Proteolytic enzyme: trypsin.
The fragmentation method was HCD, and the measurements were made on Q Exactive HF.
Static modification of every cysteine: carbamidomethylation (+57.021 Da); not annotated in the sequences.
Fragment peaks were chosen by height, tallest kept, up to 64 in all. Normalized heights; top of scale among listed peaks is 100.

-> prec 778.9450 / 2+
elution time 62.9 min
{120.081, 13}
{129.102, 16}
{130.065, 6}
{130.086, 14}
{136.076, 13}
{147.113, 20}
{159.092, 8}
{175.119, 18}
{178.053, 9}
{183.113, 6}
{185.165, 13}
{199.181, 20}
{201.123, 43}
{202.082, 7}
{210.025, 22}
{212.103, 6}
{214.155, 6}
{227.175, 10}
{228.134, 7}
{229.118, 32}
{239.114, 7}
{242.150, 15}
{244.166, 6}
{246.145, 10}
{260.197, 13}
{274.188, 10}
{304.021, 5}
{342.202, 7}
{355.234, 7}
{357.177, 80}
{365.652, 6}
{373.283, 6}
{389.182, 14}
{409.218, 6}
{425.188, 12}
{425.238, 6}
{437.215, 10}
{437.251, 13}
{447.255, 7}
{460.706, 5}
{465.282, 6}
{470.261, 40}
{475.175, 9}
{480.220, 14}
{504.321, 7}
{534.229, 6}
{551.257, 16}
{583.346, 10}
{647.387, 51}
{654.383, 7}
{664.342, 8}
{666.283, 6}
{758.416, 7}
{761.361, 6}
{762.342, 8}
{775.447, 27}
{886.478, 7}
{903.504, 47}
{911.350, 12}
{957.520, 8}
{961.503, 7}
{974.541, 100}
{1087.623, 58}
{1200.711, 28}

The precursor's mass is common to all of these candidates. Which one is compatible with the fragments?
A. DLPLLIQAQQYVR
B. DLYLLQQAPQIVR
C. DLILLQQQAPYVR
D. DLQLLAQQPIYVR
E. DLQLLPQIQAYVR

Answer: D (DLQLLAQQPIYVR). b and y ions matched to peaks: 4 for A, 4 for B, 5 for C, 14 for D and 10 for E.

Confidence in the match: 99%
Annotated peaks: {"175.119": "y1", "274.188": "y2", "437.251": "y3", "647.387": "y5", "775.447": "y6", "903.504": "y7", "974.541": "y8", "1087.623": "y9", "1200.711": "y10", "229.118": "b2", "357.177": "b3", "470.261": "b4", "583.346": "b5", "654.383": "b6", "758.416": "y6-NH3", "886.478": "y7-NH3", "957.520": "y8-NH3", "201.123": "a2", "199.181": "int. LL-CO", "214.155": "int. LQ-CO", "227.175": "int. LL", "242.150": "int. LQ", "355.234": "int. LQL", "136.076": "immonium Y"}